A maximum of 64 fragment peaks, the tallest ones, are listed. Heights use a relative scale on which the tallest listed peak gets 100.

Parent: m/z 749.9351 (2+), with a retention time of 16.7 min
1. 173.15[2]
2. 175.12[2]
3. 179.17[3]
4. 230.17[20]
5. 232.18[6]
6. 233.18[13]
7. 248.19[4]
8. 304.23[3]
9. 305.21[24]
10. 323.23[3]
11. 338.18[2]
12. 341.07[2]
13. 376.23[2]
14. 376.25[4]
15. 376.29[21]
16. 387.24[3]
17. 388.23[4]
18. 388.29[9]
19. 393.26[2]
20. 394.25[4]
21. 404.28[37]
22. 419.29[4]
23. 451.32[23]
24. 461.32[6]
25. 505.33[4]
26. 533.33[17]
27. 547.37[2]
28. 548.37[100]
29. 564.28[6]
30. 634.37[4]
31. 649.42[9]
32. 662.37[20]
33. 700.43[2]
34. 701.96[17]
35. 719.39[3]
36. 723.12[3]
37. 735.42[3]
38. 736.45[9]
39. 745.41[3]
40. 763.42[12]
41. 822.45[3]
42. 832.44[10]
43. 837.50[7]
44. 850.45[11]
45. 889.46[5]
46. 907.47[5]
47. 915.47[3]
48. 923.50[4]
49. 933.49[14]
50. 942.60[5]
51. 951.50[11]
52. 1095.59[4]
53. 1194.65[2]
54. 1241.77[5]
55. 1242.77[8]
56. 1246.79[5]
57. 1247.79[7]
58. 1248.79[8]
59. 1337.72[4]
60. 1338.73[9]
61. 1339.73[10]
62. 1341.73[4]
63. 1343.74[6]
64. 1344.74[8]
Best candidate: [+304.2071]-VEETSTPK[+304.2071] 99%
PTMs: a TMTpro tag on the N-terminus and a TMTpro tag on K8
Calculated mass: 1497.8536 Da
Intensity explained: 60%
Bond coverage: 7 of 7
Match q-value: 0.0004
From protein: Atrophin-1 (Atn1, P54258)
Residues: 59-66
Protein's organism: Rattus norvegicus
Neutral mass: 1497.856 Da
Order not fixed by the main ion series: none
Ions assigned:
1. 173.15[2] ?
2. 175.12[2] ?
3. 179.17[3] ?
4. 230.17[20] ?
5. 232.18[6] ?
6. 233.18[13] ?
7. 248.19[4] ?
8. 304.23[3] ?
9. 305.21[24] tag ion
10. 323.23[3] ?
11. 338.18[2] ?
12. 341.07[2] ?
13. 376.23[2] ?
14. 376.25[4] ?
15. 376.29[21] a1
16. 387.24[3] ?
17. 388.23[4] ?
18. 388.29[9] ?
19. 393.26[2] ?
20. 394.25[4] ?
21. 404.28[37] b1
22. 419.29[4] ?
23. 451.32[23] y1
24. 461.32[6] ?
25. 505.33[4] a2
26. 533.33[17] b2
27. 547.37[2] ?
28. 548.37[100] y2
29. 564.28[6] ?
30. 634.37[4] a3
31. 649.42[9] y3
32. 662.37[20] b3
33. 700.43[2] ?
34. 701.96[17] ?
35. 719.39[3] ?
36. 723.12[3] ?
37. 735.42[3] a4
38. 736.45[9] y4
39. 745.41[3] b4-H2O
40. 763.42[12] b4
41. 822.45[3] a5
42. 832.44[10] b5-H2O
43. 837.50[7] y5
44. 850.45[11] b5
45. 889.46[5] ?
46. 907.47[5] ?
47. 915.47[3] ?
48. 923.50[4] a6
49. 933.49[14] b6-H2O
50. 942.60[5] ?
51. 951.50[11] b6
52. 1095.59[4] y7
53. 1194.65[2] ?
54. 1241.77[5] ?
55. 1242.77[8] ?
56. 1246.79[5] ?
57. 1247.79[7] ?
58. 1248.79[8] ?
59. 1337.72[4] ?
60. 1338.73[9] ?
61. 1339.73[10] ?
62. 1341.73[4] ?
63. 1343.74[6] ?
64. 1344.74[8] ?

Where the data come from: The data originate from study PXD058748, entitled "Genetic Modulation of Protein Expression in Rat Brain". Source species: Rattus norvegicus. Sample conditions: material: whole brain. Digestion of the proteins employed trypsin. Fragment spectra were generated by HCD and measured on Orbitrap Fusion.